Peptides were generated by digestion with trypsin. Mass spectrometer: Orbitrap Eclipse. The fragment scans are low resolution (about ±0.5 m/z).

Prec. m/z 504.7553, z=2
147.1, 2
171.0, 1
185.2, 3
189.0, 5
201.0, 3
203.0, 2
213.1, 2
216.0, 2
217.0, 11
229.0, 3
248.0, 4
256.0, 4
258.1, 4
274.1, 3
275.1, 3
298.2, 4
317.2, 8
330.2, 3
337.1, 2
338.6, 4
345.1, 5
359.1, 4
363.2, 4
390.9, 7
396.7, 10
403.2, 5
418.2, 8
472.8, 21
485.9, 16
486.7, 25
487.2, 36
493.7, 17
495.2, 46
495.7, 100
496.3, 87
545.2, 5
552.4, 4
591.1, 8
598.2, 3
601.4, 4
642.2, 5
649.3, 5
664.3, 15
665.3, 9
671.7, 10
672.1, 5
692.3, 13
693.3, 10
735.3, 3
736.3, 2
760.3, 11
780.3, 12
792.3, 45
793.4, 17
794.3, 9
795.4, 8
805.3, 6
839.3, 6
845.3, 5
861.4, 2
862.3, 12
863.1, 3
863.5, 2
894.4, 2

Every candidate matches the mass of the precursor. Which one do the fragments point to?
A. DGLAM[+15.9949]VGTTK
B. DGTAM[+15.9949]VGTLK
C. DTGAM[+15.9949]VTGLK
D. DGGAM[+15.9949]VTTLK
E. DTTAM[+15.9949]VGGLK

Answer: C
b and y ions matched: 3 for A, 8 for B, 13 for C, 2 for D and 8 for E.

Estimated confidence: high
Fragment ions:
| m/z | ion |
|---|---|
| 147.1 | y1 |
| 189.0 | a2 |
| 217.0 | b2 |
| 256.0 | b3-H2O |
| 274.1 | b3 |
| 317.2 | y3 |
| 345.1 | b4 |
| 396.7 | y8++ |
| 418.2 | y4 |
| 495.7 | prec-H2O++ |
| 591.1 | b6 |
| 664.3 | y6 |
| 692.3 | b7 |
| 735.3 | y7 |
| 792.3 | y8 |
| 793.4 | y8 isotope |
| 862.3 | b9 |
| 863.1 | b9 isotope |